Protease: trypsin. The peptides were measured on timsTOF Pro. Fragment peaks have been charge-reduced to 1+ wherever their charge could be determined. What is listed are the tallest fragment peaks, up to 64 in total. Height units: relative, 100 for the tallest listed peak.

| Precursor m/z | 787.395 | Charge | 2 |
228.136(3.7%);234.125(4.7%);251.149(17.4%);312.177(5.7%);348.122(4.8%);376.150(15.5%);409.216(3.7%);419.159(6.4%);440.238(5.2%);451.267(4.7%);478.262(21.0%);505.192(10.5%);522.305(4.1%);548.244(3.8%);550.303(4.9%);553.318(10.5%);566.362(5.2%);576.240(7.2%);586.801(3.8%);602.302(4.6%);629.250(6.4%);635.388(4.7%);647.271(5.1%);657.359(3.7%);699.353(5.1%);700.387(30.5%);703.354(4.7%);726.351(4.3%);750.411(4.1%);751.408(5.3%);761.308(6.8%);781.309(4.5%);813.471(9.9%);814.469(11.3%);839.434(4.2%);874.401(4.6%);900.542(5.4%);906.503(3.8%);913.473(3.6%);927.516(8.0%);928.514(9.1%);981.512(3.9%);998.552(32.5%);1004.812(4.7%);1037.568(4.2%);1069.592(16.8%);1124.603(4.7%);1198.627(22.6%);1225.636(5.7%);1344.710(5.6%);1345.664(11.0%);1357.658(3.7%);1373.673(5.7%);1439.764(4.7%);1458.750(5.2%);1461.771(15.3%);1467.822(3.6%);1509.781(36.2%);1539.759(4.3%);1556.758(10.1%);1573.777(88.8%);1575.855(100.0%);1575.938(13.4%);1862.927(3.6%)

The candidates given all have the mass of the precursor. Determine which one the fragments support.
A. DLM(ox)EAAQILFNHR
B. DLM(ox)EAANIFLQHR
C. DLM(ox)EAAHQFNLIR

B, which is DLM(ox)EAANIFLQHR. b and y ions that find a matching peak: 11 for A, 17 for B and 10 for C.

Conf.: 99%
Assignments:
312.177: y2+
348.122: internal M(ox)EA
376.150: b3+
419.159: internal M(ox)EAA
440.238: y3+
505.192: b4+
553.318: y4+
576.240: b5+
629.250: b6-H2O+
647.271: b6+
700.387: y5+
761.308: b7+
813.471: y6+
874.401: b8+
927.516: y7+
928.514: y7+ M+1
981.512: y8-NH3+
998.552: y8+
1069.592: y9+
1198.627: y10+
1345.664: y11+
1458.750: y12+
1573.777: precursor+